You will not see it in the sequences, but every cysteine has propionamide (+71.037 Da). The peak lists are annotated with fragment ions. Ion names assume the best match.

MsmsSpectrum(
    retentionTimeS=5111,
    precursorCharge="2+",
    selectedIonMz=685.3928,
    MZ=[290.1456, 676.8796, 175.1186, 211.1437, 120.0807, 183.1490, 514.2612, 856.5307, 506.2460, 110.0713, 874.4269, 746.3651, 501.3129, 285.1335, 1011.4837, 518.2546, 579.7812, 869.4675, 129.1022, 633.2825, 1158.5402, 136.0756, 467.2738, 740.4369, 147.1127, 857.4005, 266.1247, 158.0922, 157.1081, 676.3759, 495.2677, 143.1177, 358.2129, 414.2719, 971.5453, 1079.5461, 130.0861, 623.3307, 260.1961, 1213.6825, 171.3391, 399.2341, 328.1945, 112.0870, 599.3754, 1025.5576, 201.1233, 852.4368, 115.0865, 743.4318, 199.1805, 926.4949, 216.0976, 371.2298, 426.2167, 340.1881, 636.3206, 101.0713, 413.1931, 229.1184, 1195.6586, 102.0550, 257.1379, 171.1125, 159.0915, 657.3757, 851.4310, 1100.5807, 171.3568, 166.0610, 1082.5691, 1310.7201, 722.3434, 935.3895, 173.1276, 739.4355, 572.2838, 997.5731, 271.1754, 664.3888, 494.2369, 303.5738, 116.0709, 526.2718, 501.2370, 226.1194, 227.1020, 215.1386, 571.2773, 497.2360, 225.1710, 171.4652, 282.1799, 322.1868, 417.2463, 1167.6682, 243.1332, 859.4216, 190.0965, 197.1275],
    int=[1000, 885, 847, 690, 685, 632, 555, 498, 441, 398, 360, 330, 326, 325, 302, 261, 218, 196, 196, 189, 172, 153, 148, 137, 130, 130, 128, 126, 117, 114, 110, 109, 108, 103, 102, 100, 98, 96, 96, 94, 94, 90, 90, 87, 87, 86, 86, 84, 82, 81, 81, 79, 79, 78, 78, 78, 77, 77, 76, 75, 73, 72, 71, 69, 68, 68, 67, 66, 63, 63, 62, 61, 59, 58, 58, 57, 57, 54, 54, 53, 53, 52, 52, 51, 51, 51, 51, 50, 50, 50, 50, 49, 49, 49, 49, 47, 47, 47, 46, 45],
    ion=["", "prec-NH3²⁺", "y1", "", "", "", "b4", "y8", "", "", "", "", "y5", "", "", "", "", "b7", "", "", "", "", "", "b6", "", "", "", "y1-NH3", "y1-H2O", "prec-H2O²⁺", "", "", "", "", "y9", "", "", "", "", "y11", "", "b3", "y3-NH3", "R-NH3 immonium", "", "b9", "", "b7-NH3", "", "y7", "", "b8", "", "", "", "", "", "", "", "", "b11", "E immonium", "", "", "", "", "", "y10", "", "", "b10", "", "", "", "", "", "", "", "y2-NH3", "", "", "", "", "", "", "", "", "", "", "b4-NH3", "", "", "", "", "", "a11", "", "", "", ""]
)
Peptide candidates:
- RLEDILEGVGLR, 99%
Mods: none; Calculated mass: 1368.7725 Da; Mass error: -1.1 ppm; Protein: Haloacid dehalogenase-like hydrolase domain-containing protein 3 (HDHD3, Q5E9D6); Measured neutral mass: 1368.771 Da; Residues the ladder does not order: none

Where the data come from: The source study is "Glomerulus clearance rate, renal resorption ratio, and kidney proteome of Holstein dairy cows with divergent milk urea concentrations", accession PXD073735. The sample was obtained from Bos taurus. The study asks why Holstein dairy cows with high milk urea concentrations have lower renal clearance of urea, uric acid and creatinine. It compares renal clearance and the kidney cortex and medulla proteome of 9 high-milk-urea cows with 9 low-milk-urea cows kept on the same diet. Cleaved with trypsin. Instrument of acquisition: Q Exactive HF.